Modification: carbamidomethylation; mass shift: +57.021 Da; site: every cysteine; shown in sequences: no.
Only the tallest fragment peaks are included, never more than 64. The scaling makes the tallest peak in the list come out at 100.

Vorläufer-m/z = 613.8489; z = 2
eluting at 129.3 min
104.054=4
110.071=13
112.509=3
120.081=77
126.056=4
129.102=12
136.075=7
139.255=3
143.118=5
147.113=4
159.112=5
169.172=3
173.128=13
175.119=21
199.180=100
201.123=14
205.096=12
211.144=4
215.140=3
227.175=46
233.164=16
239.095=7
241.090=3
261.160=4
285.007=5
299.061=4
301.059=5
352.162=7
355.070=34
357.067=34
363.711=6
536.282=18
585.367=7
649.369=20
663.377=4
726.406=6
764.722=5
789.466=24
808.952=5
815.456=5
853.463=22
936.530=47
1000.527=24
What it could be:
- LLFGFLTLM(+15.99)R, almost certain, 98%
PTMs: oxidation on M9; Chemical formula: C59H95N13O13S; Calculated monoisotopic mass: 1225.6893 Da; Precursor error: -4.9 ppm; Matched intensity: 67%; Cleavages seen: 5 of 9; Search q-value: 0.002; Protein: Small subunit processome component 20 homolog (Utp20, Q5XG71); Location: 2434-2443; Observed mass: 1225.683 Da; Residues whose order the peaks leave open: G4-F5, T7-M9
What each peak is:
| m/z | ion |
|---|---|
| 199.180 | a(2) |
| 120.081 | immonium F |
| 936.530 | y(8)-CH4SO |
| 227.175 | b(2) |
| 789.466 | y(7)-CH4SO |
| 1000.527 | y(8) |
| 853.463 | y(7) |
| 175.119 | y(1) |
| 649.369 | y(5) |
| 536.282 | y(4) |
| 233.164 | internal LF-CO |
| 205.096 | internal FG |
| 585.367 | y(5)-CH4SO |
| 104.054 | immonium M |
| 261.160 | internal LF |
| 215.140 | internal LT |

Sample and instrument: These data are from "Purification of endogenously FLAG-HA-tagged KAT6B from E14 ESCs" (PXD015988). This one is from Mus musculus. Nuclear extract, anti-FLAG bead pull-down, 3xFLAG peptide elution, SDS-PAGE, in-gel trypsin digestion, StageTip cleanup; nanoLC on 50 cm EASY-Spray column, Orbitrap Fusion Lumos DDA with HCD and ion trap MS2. Proteins were proteolysed with trypsin. Which instrument and fragmentation? Orbitrap Fusion Lumos and HCD.